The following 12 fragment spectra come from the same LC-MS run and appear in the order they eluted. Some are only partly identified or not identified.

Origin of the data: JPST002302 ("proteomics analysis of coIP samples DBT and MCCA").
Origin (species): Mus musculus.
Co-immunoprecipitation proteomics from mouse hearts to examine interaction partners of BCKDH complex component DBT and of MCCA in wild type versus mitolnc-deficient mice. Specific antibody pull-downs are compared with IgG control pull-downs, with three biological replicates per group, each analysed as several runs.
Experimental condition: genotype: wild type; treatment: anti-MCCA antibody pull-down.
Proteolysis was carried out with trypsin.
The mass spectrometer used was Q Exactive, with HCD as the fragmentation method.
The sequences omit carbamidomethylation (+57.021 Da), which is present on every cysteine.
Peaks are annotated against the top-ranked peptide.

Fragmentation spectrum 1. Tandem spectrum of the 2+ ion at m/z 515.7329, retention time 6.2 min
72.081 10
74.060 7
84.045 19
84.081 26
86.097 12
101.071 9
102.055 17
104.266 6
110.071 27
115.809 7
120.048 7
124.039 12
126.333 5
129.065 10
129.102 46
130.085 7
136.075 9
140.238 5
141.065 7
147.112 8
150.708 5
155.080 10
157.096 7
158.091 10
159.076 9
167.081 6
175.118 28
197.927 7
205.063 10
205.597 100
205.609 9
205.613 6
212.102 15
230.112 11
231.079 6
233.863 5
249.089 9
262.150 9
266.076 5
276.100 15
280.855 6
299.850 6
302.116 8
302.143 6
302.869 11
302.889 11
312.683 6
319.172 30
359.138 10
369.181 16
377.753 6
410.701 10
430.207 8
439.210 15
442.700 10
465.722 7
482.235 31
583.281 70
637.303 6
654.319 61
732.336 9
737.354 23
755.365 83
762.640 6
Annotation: [(755.365, "y7"), (583.281, "y5"), (654.319, "y6"), (482.235, "y4"), (319.172, "y3"), (175.118, "y1"), (737.354, "y7-H2O"), (369.181, "y7-H2O 2+"), (212.102, "b3-CH4SO"), (276.100, "b3"), (442.700, "y8-H2O 2+"), (205.063, "int. GM[+15.9949]"), (158.091, "y1-NH3"), (359.138, "b4-H2O"), (129.065, "b2"), (136.075, "imm. Y"), (262.150, "y2"), (249.089, "int. M[+15.9949]T"), (101.071, "a2"), (74.060, "imm. T"), (302.143, "y3-NH3"), (231.079, "int. M[+15.9949]T-H2O")]
Possible identities: {"AGM[+15.9949]TATYGSR": 0.99}
Modifications: oxidation on M3; Formula: C41H67N13O16S; Monoisotopic mass: 1029.4549 Da; Matched intensity: 48%; Cleavages seen: 8 of 9

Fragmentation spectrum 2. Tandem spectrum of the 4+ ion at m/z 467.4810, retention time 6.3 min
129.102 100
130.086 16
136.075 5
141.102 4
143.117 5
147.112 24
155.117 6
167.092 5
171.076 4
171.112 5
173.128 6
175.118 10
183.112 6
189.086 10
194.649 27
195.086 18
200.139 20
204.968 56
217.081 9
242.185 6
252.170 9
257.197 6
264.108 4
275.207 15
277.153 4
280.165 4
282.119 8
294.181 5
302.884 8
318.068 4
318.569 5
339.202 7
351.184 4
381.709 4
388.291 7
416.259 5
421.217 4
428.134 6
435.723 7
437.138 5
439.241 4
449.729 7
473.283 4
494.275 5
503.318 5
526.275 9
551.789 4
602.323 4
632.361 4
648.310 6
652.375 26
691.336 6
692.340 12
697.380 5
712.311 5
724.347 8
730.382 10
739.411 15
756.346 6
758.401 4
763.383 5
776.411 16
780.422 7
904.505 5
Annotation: [(129.102, "y1-H2O"), (194.649, "y3 2+"), (147.112, "y1"), (200.139, "a2"), (130.086, "y1-NH3"), (776.411, "y7"), (275.207, "y2"), (526.275, "y9 2+"), (724.347, "y13-CH4SO 2+"), (388.291, "y3"), (339.202, "b3-NH3"), (648.310, "y11 2+"), (756.346, "y13 2+"), (257.197, "y2-H2O"), (503.318, "y4"), (904.505, "y8"), (494.275, "y9-CH4SO 2+"), (351.184, "y9 3+"), (632.361, "y5"), (758.401, "y7-H2O")]
Possible identities: {"NLKSEEDM[+15.9949]KGSEDLKK": 0.99}
Modifications: oxidation on M8; Formula: C76H131N21O31S; Monoisotopic mass: 1865.9041 Da; Matched intensity: 46%; Cleavages seen: 10 of 15

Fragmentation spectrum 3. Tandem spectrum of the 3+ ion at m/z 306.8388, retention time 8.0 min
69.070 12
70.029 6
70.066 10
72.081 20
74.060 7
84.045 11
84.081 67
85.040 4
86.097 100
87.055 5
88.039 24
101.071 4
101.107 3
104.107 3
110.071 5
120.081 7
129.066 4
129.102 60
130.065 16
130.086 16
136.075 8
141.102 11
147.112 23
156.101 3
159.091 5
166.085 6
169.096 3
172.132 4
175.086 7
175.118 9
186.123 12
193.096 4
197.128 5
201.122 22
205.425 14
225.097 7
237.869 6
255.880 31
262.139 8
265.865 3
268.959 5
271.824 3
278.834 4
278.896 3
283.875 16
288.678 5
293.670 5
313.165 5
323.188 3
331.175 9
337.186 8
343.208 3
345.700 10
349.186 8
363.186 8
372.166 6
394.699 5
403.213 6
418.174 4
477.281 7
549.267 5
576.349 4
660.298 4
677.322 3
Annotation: [(86.097, "imm. L/I"), (84.081, "imm. K-NH3"), (129.102, "y1-H2O"), (88.039, "imm. D"), (147.112, "y1"), (130.086, "y1-NH3"), (84.045, "imm. Q-NH3"), (262.139, "y2"), (363.186, "y3"), (74.060, "y1 2+"), (403.213, "y6 2+"), (159.091, "imm. W"), (394.699, "y6-NH3 2+"), (549.267, "y4"), (101.071, "imm. Q"), (660.298, "y5-NH3"), (101.107, "imm. K"), (677.322, "y5")]
Possible identities: {"LKQWTDK": 0.99}
Modifications: none; Formula: C42H67N11O12; Monoisotopic mass: 917.4971 Da; Matched intensity: 50%; Cleavages seen: 6 of 6

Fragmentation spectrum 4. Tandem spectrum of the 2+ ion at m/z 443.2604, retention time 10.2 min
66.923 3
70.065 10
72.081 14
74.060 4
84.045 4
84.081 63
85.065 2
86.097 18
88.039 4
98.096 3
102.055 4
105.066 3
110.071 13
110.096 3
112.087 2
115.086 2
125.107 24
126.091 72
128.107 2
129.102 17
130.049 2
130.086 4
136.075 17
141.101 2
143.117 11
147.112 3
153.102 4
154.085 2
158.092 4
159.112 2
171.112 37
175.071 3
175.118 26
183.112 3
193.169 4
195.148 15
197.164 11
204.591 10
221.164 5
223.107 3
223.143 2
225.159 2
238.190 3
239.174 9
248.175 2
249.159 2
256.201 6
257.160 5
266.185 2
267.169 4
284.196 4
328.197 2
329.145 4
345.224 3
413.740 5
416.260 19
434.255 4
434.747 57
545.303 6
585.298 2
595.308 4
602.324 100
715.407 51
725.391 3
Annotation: [(602.324, "y6"), (84.081, "imm. K-NH3"), (434.747, "prec-NH3 2+"), (715.407, "y7"), (171.112, "b1"), (175.118, "y1"), (416.260, "y4"), (86.097, "imm. L/I"), (72.081, "imm. V"), (143.117, "a1"), (545.303, "y5"), (256.201, "a2"), (257.160, "y2-NH3"), (434.255, "prec-H2O 2+"), (102.055, "imm. E"), (329.145, "int. GEAA"), (158.092, "y1-NH3"), (84.045, "imm. E-H2O"), (284.196, "b2"), (267.169, "b2-NH3"), (595.308, "b6-NH3"), (345.224, "y3"), (266.185, "b2-H2O"), (585.298, "y6-NH3"), (328.197, "y3-NH3"), (112.087, "imm. R-NH3")]
Possible identities: {"[+42.0106]-KLGEAAVR": 0.98}
Modifications: acetylation on the N-terminus; Formula: C38H68N12O12; Monoisotopic mass: 884.5080 Da; Matched intensity: 62%; Cleavages seen: 6 of 7

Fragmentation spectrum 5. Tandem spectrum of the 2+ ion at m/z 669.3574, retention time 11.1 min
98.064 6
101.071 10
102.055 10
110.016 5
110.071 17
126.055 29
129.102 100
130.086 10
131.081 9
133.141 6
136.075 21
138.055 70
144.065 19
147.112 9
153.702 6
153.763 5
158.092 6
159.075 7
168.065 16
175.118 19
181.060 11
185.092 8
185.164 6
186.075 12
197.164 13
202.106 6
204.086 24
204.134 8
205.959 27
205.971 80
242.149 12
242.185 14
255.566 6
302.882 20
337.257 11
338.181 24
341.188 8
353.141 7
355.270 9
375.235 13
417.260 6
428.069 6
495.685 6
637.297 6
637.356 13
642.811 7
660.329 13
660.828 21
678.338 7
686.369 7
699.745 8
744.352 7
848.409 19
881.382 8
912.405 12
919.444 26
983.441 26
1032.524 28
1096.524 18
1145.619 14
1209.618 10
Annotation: [(1032.524, "y10-CH4SO"), (919.444, "y9-CH4SO"), (983.441, "y9"), (848.409, "y8-CH4SO"), (175.118, "y1"), (1096.524, "y10"), (242.185, "b2"), (660.329, "y6-H2O"), (375.235, "y3"), (637.356, "prec-CH4SO 2+"), (912.405, "y8"), (337.257, "b3-H2O"), (1209.618, "y11"), (355.270, "b3"), (678.338, "y6"), (158.092, "y1-NH3")]
Possible identities: {"KLIASM[+15.9949]TSDSLR": 0.99}
Modifications: oxidation on M6; Formula: C55H100N16O20S; Monoisotopic mass: 1336.7021 Da; Matched intensity: 25%; Cleavages seen: 7 of 11

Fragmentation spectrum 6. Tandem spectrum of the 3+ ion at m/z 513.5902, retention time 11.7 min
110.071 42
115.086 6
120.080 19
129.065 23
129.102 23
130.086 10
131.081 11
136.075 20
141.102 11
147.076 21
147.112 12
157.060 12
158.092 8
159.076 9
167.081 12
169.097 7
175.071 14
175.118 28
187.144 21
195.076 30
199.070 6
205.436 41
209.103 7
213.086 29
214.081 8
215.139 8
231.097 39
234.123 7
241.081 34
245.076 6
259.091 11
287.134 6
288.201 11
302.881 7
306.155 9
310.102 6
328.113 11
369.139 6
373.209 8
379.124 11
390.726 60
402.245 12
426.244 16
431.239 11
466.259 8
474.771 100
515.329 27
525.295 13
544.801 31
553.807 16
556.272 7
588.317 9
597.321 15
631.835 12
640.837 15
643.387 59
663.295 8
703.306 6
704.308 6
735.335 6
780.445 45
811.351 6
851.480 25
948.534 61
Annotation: [(474.771, "y8 2+"), (948.534, "y8"), (390.726, "y6 2+"), (643.387, "y5"), (780.445, "y6"), (110.071, "imm. H"), (231.097, "a2"), (241.081, "b2-H2O"), (544.801, "y10-H2O 2+"), (175.118, "y1"), (515.329, "y4"), (851.480, "y7"), (147.076, "int. SS-CO"), (426.244, "y7 2+"), (553.807, "y10 2+"), (597.321, "y11 2+"), (640.837, "y12 2+"), (175.071, "int. SS"), (525.295, "y9 2+"), (402.245, "y3"), (631.835, "y12-H2O 2+"), (157.060, "int. SS-H2O"), (141.102, "int. PA-CO"), (328.113, "b3-H2O"), (288.201, "y2"), (131.081, "int. GT-CO"), (259.091, "b2"), (588.317, "y11-H2O 2+"), (159.076, "int. GT"), (306.155, "int. PAH"), (466.259, "y8-NH3 2+"), (158.092, "y1-NH3"), (169.097, "int. PA"), (209.103, "int. AH")]
Possible identities: {"EESSGTPAHQLNLR": 0.99}
Modifications: none; Formula: C63H103N21O24; Monoisotopic mass: 1537.7485 Da; Matched intensity: 68%; Cleavages seen: 12 of 13

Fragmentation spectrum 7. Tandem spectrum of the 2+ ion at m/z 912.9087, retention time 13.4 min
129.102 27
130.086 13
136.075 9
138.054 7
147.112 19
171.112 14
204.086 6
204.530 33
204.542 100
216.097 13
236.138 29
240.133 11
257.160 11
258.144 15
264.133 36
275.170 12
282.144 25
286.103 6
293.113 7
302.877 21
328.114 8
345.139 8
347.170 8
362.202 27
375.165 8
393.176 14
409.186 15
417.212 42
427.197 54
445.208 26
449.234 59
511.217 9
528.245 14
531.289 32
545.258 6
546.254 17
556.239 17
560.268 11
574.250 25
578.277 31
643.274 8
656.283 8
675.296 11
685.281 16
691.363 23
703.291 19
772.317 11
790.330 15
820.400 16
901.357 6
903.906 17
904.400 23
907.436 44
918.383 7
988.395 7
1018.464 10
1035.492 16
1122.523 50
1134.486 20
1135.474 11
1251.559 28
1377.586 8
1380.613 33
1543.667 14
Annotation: [(449.234, "y4"), (427.197, "b3-H2O"), (1122.523, "y10"), (907.436, "y8"), (417.212, "a3"), (264.133, "b2-H2O"), (1380.613, "y12"), (578.277, "y5"), (1251.559, "y11"), (129.102, "y1-H2O"), (362.202, "y3"), (445.208, "b3"), (282.144, "b2"), (574.250, "b4"), (904.400, "prec-NH3 2+"), (691.363, "y6"), (703.291, "b5"), (147.112, "y1"), (556.239, "b4-H2O"), (903.906, "prec-H2O 2+"), (546.254, "a4"), (1035.492, "y9"), (820.400, "y7"), (685.281, "b5-H2O"), (790.330, "b6"), (258.144, "y2-NH3"), (1543.667, "y13"), (216.097, "int. SQ"), (130.086, "y1-NH3"), (275.170, "y2"), (675.296, "a5"), (772.317, "b6-H2O"), (560.268, "y5-H2O"), (257.160, "y2-H2O"), (1018.464, "y9-NH3"), (136.075, "imm. Y"), (345.139, "int. ESQ"), (988.395, "b8-NH3"), (293.113, "int. YE"), (918.383, "b7"), (901.357, "b7-NH3")]
Possible identities: {"[-17.0265]-QK[+42.0106]YEESQSELESSQK": 0.99}
Modifications: cyclisation to pyroglutamate on the N-terminus and acetylation on K2; Formula: C76H117N19O33; Monoisotopic mass: 1823.8061 Da; Matched intensity: 69%; Cleavages seen: 13 of 14

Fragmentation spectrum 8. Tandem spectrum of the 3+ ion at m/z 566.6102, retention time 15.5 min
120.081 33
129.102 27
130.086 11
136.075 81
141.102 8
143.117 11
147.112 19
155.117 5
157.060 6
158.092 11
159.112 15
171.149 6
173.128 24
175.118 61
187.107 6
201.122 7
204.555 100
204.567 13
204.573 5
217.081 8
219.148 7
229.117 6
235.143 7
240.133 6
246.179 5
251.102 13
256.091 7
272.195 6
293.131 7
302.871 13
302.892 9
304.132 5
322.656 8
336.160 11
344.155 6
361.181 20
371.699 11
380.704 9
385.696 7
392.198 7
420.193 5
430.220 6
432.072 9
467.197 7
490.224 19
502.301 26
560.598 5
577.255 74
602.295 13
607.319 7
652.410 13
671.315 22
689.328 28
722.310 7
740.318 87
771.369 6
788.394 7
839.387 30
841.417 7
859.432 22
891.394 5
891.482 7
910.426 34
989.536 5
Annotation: [(740.318, "y6"), (136.075, "imm. Y"), (577.255, "y5"), (175.118, "y1"), (910.426, "y8"), (839.387, "y7"), (689.328, "b6"), (859.432, "b8"), (671.315, "b6-H2O"), (361.181, "y3"), (490.224, "y4"), (159.112, "int. SV-CO"), (251.102, "int. YS"), (602.295, "b5"), (336.160, "b6-H2O 2+"), (143.117, "a1"), (158.092, "y1-NH3"), (217.081, "int. SE"), (788.394, "b7"), (841.417, "b8-H2O"), (722.310, "y6-H2O"), (385.696, "b7-H2O 2+"), (187.107, "int. SV"), (430.220, "b8 2+"), (344.155, "y3-NH3"), (771.369, "b7-NH3"), (420.193, "y7 2+"), (304.132, "int. M[+15.9949]GV")]
Possible identities: {"[+42.0106]-KM[+15.9949]GVQSVAVYSEADR": 0.80, "K[+42.0106]M[+15.9949]GVQSVAVYSEADR": 0.15}
The peaks do not settle the modification site.

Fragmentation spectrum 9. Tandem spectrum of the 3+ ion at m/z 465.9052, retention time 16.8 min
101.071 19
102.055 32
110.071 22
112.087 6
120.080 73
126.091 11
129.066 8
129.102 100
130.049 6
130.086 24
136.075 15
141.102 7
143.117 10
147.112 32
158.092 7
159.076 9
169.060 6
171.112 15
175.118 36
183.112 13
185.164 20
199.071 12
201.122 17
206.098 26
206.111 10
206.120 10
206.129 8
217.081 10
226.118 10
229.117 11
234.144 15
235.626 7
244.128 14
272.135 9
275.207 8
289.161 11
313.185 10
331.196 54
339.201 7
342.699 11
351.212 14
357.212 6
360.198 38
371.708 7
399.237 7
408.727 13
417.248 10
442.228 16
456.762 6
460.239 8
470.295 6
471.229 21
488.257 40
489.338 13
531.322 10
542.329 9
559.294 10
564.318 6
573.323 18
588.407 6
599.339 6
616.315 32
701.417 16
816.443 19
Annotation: [(120.080, "imm. F"), (488.257, "y4"), (360.198, "y3"), (175.118, "y1"), (616.315, "y6"), (102.055, "imm. E"), (471.229, "y4-NH3"), (101.071, "imm. Q"), (171.112, "b1"), (289.161, "y2"), (559.294, "y5"), (143.117, "a1"), (417.248, "b3"), (272.135, "y2-NH3"), (158.092, "y1-NH3"), (399.237, "b3-H2O"), (112.087, "imm. R-NH3"), (564.318, "b4")]
Possible identities: {"[+42.0106]-KVFFSEGAQANR": 0.75, "K[+42.0106]VFFSEGAQANR": 0.25}
The peaks do not settle the modification site.

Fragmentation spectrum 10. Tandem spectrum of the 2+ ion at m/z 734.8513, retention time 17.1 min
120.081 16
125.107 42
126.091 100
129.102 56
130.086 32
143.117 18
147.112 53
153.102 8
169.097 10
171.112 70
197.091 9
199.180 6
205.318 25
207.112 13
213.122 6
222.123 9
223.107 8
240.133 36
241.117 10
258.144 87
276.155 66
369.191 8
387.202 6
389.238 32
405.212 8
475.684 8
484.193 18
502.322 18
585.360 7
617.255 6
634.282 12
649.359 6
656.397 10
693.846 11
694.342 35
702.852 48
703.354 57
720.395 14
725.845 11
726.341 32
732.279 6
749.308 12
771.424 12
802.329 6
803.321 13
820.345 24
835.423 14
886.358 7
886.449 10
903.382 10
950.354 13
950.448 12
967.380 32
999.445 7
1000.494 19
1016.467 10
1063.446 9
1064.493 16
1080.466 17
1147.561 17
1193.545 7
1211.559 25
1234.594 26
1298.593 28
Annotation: [(258.144, "b2"), (171.112, "b1"), (276.155, "y2"), (703.354, "prec-CH4SO 2+ 13C"), (129.102, "y1-H2O"), (147.112, "y1"), (702.852, "prec-CH4SO 2+"), (240.133, "b2-H2O"), (726.341, "prec-NH3 2+"), (130.086, "y1-NH3"), (967.380, "b8"), (389.238, "y3"), (1298.593, "y11"), (1234.594, "y11-CH4SO"), (1211.559, "y10"), (820.345, "b7"), (1000.494, "y9-CH4SO"), (143.117, "a1"), (484.193, "b8 2+"), (502.322, "y4"), (1080.466, "b9"), (1147.561, "y10-CH4SO"), (1064.493, "y9"), (120.081, "imm. F"), (720.395, "y6"), (835.423, "y7"), (950.354, "b8-NH3"), (803.321, "b7-NH3"), (749.308, "b6"), (771.424, "y7-CH4SO"), (634.282, "b5"), (950.448, "y8"), (725.845, "prec-H2O 2+"), (1016.467, "b9-CH4SO"), (656.397, "y6-CH4SO"), (241.117, "b2-NH3"), (903.382, "b8-CH4SO"), (886.449, "y8-CH4SO"), (1063.446, "b9-NH3"), (475.684, "b8-NH3 2+"), (405.212, "b3"), (585.360, "y5-CH4SO"), (1193.545, "b10"), (732.279, "b6-NH3"), (802.329, "b7-H2O"), (387.202, "b3-H2O"), (649.359, "y5"), (617.255, "b5-NH3")]
Possible identities: {"[+42.0106]-KSFNDDAM[+15.9949]LIEK": 0.99}
Modifications: acetylation on the N-terminus and oxidation on M8; Formula: C63H101N15O23S; Monoisotopic mass: 1467.6915 Da; Matched intensity: 78%; Cleavages seen: 11 of 11

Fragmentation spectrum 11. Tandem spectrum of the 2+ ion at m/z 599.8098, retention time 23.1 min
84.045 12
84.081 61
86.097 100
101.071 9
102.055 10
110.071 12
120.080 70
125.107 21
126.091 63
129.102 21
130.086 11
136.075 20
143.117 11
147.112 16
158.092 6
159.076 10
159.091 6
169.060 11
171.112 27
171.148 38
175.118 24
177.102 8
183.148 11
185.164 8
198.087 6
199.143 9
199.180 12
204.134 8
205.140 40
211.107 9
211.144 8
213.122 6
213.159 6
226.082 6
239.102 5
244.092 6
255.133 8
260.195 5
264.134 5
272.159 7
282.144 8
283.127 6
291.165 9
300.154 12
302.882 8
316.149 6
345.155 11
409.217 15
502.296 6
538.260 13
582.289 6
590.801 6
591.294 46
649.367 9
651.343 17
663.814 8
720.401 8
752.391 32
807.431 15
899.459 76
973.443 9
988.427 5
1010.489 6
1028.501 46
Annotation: [(86.097, "imm. L/I"), (899.459, "y7"), (120.080, "imm. F"), (84.081, "imm. K-NH3"), (591.294, "prec-NH3 2+"), (1028.501, "y8"), (752.391, "y6"), (171.112, "b1"), (175.118, "y1"), (651.343, "y5"), (409.217, "y3"), (538.260, "y4"), (84.045, "imm. E-H2O"), (300.154, "b2"), (143.117, "a1"), (102.055, "imm. E"), (282.144, "b2-H2O"), (272.159, "a2"), (590.801, "prec-H2O 2+"), (283.127, "b2-NH3"), (158.092, "y1-NH3"), (1010.489, "y8-H2O")]
Possible identities: {"[+42.0106]-KEFTLEFSR": 0.80, "K[+42.0106]EFTLEFSR": 0.15}
The peaks do not settle the modification site.

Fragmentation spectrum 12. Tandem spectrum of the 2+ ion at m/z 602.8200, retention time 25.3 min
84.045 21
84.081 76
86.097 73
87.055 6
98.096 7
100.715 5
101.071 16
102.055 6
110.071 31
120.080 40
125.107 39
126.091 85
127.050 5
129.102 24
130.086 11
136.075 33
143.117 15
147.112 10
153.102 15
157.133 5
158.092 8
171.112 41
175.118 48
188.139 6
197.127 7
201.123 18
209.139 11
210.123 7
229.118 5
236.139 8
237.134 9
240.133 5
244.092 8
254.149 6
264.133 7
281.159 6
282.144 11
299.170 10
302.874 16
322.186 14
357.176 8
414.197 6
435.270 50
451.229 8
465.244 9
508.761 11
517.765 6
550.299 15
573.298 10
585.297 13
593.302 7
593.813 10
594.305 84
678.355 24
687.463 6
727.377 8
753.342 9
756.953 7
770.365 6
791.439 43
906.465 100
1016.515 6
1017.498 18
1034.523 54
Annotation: [(906.465, "y7"), (594.305, "prec-NH3 2+"), (84.081, "imm. K-NH3"), (86.097, "imm. L/I"), (1034.523, "y8"), (435.270, "y3"), (175.118, "y1"), (791.439, "y6"), (171.112, "b1"), (120.080, "imm. F"), (678.355, "y5"), (84.045, "imm. Q-NH3"), (201.123, "int. DL-CO"), (1017.498, "y8-NH3"), (101.071, "imm. Q"), (143.117, "a1"), (550.299, "y4"), (322.186, "y2"), (508.761, "y8-H2O 2+"), (282.144, "b2-NH3"), (593.813, "prec-H2O 2+"), (299.170, "b2"), (753.342, "b6-NH3"), (244.092, "int. QD"), (158.092, "y1-NH3"), (357.176, "int. QDL"), (1016.515, "y8-H2O"), (281.159, "b2-H2O"), (414.197, "b3"), (770.365, "b6"), (517.765, "y8 2+"), (229.118, "int. DL")]
Possible identities: {"[+42.0106]-KQDLQDLFR": 0.99}
Modifications: acetylation on the N-terminus; Formula: C53H85N15O17; Monoisotopic mass: 1203.6248 Da; Matched intensity: 66%; Cleavages seen: 8 of 8